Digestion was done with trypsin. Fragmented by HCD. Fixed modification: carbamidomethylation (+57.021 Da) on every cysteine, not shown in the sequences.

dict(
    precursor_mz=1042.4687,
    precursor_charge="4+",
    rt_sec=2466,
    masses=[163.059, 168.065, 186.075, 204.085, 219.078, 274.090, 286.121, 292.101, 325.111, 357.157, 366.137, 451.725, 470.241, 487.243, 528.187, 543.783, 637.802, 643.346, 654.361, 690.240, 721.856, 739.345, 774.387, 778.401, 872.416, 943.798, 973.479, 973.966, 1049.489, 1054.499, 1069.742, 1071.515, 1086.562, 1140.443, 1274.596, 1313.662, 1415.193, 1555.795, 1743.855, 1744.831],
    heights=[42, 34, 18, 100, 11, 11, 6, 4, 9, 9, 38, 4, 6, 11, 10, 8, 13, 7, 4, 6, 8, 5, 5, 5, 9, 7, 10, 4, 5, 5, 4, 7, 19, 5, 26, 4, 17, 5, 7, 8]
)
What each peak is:
HexNAc-2H2O oxonium	168.07
HexNAc-H2O oxonium	186.08
HexNAc oxonium	204.09
b2	219.08
internal PMG	286.12
internal PMQ	357.16
HexHexNAc oxonium	366.14
internal PMGAL	470.24
Hex2HexNAc oxonium	528.19
b6	643.35
internal PLLMQA	654.36
b7	774.39
Y1^3+	943.80
b9	973.48
y10-NH3	1054.50
y10	1071.52
b10	1086.56
Y0^2+	1313.66
Y1^2+	1415.19
b15	1555.80
Candidate: M[+15.9949]ATPLLMQALPMGALPQGPMQNATK with an N-glycan of about 1541 Da, composition not settled, fairly high, 90%
Neutral mass: 4165.846 Da